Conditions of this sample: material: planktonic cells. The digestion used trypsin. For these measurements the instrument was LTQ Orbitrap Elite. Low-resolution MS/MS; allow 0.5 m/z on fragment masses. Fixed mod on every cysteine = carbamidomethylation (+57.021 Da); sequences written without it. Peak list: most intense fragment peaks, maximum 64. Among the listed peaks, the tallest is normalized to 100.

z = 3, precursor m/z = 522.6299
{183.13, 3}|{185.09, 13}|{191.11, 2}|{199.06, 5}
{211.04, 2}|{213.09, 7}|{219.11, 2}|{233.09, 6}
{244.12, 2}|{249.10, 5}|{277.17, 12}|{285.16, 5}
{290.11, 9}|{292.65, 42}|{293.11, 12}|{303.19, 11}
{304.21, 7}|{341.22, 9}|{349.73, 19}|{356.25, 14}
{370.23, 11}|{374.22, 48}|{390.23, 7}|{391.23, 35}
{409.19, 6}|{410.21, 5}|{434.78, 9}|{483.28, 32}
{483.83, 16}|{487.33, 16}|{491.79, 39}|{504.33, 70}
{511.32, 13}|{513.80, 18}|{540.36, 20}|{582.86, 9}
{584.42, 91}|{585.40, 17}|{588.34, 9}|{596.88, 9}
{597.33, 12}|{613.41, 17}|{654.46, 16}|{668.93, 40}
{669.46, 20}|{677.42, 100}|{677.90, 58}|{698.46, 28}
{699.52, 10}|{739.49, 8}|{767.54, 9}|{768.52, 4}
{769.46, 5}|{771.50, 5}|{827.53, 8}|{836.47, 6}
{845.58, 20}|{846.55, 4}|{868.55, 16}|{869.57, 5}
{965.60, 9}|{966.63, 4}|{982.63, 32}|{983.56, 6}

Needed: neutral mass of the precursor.
First m/z − 1.00728, then × 3: 1564.868 Da.

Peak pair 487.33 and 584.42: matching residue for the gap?
Gap of 97.09 observed, consistent with residue mass 97.05 for proline (P).

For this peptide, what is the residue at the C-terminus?
That is arginine (R).

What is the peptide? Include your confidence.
{"VIQREIENPLAQR": 0.99}

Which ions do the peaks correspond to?
303.19 [y2] | 374.22 [y3] | 487.33 [y4] | 244.12 [y4 2+] | 584.42 [y5] | 292.65 [y5 2+] | 698.46 [y6] | 349.73 [y6 2+] | 827.53 [y7] | 613.41 [y10 2+] | 677.42 [y11 2+] | 213.09 [b2] | 341.22 [b3] | 739.49 [b6] | 370.23 [b6 2+] | 868.55 [b7] | 434.78 [b7 2+] | 982.63 [b8] | 491.79 [b8 2+] | 540.36 [b9 2+] | 597.33 [b10 2+] | 285.16 [y2-H2O] | 356.25 [y3-H2O] | 965.60 [b8-NH3] | 585.40 [y5 13C] | 699.52 [y6 13C] | 869.57 [b7 13C] | 966.63 [b8-NH3 13C] | 983.56 [b8 13C]

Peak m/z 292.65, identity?
The signal at m/z 292.65 corresponds to y5 2+, namely the last 5 residues (PLAQR), charge 2+.

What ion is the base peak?
Peak at m/z 677.42, assigned y11 2+: the last 11 residues (QREIENPLAQR), charge 2+.